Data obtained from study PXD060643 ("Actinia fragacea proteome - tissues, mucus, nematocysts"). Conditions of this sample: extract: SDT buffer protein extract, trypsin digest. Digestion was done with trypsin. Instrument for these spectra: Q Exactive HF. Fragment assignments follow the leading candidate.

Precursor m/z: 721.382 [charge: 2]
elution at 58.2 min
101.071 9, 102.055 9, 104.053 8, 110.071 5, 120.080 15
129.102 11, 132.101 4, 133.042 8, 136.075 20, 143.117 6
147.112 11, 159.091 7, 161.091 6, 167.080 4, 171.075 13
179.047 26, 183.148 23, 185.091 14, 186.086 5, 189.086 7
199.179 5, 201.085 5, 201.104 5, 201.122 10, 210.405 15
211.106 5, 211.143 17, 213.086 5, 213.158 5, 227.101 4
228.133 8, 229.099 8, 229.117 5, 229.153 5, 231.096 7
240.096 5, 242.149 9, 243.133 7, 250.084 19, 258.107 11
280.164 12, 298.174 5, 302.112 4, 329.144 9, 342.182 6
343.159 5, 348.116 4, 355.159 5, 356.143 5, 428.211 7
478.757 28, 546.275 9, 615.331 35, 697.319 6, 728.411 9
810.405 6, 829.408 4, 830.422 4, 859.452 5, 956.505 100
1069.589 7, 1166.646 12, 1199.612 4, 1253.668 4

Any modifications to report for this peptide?
No reportable modification.

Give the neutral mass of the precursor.
1440.749 Da, where the mass equals 2 times (m/z − 1.00728).

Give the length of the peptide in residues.
The peptide is 13 residues long.

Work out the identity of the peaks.
147.11 [y_1], 615.33 [y_5], 728.41 [y_6], 859.45 [y_7], 956.51 [y_8], 478.76 [y_8^2], 1069.59 [y_9], 1166.65 [y_10], 1253.67 [y_11], 189.09 [b_2], 129.10 [y_1-18], 171.08 [b_2-18], 258.11 [b_3-18], 355.16 [b_4-18], 161.09 [a_2], 280.16 [internal SPL-18], 298.17 [internal SPL], 342.18 [internal LPM], 356.14 [internal PEE], 697.32 [internal PMLPEE], 102.06 [imm. E], 104.05 [imm. M]

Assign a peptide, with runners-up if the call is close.
- TSSPLPMLPEELK, probability 99%

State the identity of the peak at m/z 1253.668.
The peak at m/z 1253.668 is the ion y_11, which here means the last 11 residues (SPLPMLPEELK), charge 1+.

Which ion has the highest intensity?
mz=956.505; ion=y_8; description=the last 8 residues (PMLPEELK), charge 1+

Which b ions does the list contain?
b2.